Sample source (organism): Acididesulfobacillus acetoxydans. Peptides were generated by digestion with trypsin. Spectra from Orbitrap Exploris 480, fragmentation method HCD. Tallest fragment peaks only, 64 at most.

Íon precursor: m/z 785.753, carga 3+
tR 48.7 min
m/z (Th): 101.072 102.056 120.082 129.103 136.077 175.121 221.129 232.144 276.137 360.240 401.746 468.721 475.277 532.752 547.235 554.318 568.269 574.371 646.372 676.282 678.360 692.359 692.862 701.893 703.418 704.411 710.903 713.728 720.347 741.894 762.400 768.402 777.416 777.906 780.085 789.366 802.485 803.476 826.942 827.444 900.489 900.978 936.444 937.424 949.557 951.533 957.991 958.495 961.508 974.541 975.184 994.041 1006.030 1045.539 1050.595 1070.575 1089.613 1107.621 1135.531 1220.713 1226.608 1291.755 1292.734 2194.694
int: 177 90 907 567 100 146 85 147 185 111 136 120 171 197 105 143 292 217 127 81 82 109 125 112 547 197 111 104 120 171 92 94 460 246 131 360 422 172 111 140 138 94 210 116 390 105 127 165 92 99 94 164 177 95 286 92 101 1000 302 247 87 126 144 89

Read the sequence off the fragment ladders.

The precursor ion (m/z 785.753, charge 3+) has a neutral mass of 2354.237 Da.

y series (read from the C-terminus; start 19.018, water plus a proton):
y1 175.121: +156.103 = R
y2 232.144: +57.023 = G
y3 360.240: +128.096 = K
y5 574.371: +214.131 = a mass that would fit L/I + T
y6 703.418: +129.047 = E
y7 802.485: +99.067 = V
y8 949.557: +147.072 = F
y9 1050.595: +101.038 = T
y10 1107.621: +57.026 = G
y11 1220.713: +113.092 = L/I
y12 1291.755: +71.042 = A
Going from the last y ion to the whole peptide (MH+): 1063.49 = a stretch that the mass alone does not identify

b series, read from the N-terminus, beginning at a proton (1.007):
b 547.235: +546.228 = a stretch that the mass alone does not identify
b 676.282: +129.047 = E
b 789.366: +113.084 = L/I
b 936.444: +147.078 = F
b 1135.531: +199.087 = a mass that would fit A + Q

From b 936.444, y 1291.755 and the neutral mass: 128.05 = Q

Result: [546.228]ELFQALGTFVE[214.131]KGR, incomplete where a mass is shown. Mass does not tell L from I, so L stands for either.

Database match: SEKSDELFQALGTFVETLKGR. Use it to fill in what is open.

The gap of 546.228 is SEKSD, calculated 546.229.
The gap of 214.131 is TL, calculated 214.132.
Calculated mass 2354.212 Da; observed 2354.237 Da.

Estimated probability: 99%
Ions assigned: 175.12 y1 +R, 232.14 y2 +G, 360.24 y3 +K, 574.37 y5 +TL, 703.42 y6 +E, 802.49 y7 +V, 401.75 y7++, 949.56 y8 +F, 475.28 y8++, 1050.60 y9 +T, 1107.62 y10 +G, 554.32 y10++, 1220.71 y11 +L, 1291.76 y12 +A, 646.37 y12++, 1006.03 y18++, 713.73 y19+++ +K, 547.24 b5, 676.28 b6 +E, 789.37 b7 +L, 936.44 b8 +F, 468.72 b8++, 532.75 b9++ +Q, 1135.53 b10 +A, 568.27 b10++, 1089.61 y10-H2O, 701.89 y13-NH3++, 780.09 precursor-NH3+++, 276.14 int FQ, 101.07 imm. Q, 102.06 imm. E, 120.08 imm. F